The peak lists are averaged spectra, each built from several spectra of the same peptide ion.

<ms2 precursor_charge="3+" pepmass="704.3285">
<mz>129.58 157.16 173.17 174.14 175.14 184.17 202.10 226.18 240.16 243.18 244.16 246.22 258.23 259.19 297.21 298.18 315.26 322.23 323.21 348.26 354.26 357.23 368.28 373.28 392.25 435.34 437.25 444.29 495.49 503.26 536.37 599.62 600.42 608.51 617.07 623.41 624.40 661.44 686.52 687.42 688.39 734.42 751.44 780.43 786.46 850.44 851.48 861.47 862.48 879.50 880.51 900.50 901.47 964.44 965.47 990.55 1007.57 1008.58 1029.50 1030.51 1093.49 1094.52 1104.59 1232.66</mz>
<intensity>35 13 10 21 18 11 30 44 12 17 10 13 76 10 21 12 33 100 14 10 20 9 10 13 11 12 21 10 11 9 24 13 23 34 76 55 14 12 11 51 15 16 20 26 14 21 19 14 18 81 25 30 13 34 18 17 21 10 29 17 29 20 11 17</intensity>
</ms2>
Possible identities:
#1 MKEDEFVPQQQQSTSSNK, confident
Modifications: none
Elemental formula: C87H139N25O34S
Share of listed intensity explained: 31%
Bonds covered: 7 of 17
Peak assignments: y3 348.26; y4 435.34; y5 536.37; y6 623.41; y7 751.44; y9 1007.57; b6 780.43; b9 1104.59; y7-NH3 734.42; y9-H2O 2+ 495.49; b2-NH3 or y2-H2O 243.18; y11 2+ or b10 2+ 617.07; b7-H2O or y8-H2O 861.47; y8 or b7 879.50; y17 2+ or y9-NH3 990.55; y11 or b10 1232.66; y6 iso1 624.40; y9 iso1 1008.58

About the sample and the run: Material from Zea mays was analysed. Spectra were acquired by HCD fragmentation. Fragment masses are of low resolution, good to about 0.5 m/z.